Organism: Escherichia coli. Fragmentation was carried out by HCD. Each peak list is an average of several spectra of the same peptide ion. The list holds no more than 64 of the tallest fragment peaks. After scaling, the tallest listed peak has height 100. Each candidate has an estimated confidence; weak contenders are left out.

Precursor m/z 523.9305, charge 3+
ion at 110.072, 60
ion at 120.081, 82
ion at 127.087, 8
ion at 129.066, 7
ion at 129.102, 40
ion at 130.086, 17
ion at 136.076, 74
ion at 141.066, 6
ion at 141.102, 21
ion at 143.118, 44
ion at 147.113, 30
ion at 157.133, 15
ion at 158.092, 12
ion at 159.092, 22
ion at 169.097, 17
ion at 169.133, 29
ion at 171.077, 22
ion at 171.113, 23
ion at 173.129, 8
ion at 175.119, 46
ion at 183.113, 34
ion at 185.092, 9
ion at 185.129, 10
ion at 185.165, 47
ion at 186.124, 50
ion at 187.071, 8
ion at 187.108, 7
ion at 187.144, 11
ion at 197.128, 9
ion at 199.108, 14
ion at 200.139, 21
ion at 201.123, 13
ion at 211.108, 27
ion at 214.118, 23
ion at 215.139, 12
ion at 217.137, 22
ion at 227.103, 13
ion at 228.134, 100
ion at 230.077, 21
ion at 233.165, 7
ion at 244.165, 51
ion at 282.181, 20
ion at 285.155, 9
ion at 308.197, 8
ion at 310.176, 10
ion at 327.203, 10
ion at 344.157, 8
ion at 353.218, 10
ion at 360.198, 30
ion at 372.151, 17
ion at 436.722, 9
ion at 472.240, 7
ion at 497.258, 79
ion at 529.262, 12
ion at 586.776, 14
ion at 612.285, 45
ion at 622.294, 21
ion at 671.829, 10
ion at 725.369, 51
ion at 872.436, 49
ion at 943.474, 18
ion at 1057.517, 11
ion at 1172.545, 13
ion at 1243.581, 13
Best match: INVADNAFLDHGQR
Estimated confidence: confident
Formula: C67H104N22O22
Monoisotopic mass: 1568.7696 Da
Protein's organism: Escherichia coli
Order taken from the database: I1-N2, G12-Q13
Peak identities:
175.119: y1
360.198: y3
497.258: y4
612.285: y5
725.369: y6
872.436: y7
436.722: y7++
943.474: y8
472.240: y8++
1057.517: y9
529.262: y9++
1172.545: y10
586.776: y10++
1243.581: y11
622.294: y11++
671.829: y12++
228.134: b2
327.203: b3
158.092: y1-NH3
211.108: b2-NH3
310.176: b3-NH3
200.139: a2
143.118: internal VA-CO
171.113: internal VA
186.124: internal NV-CO
187.071: internal AD
214.118: internal NV
230.077: internal DN
285.155: internal NVA
372.151: internal ADNA
110.072: H immonium
120.081: F immonium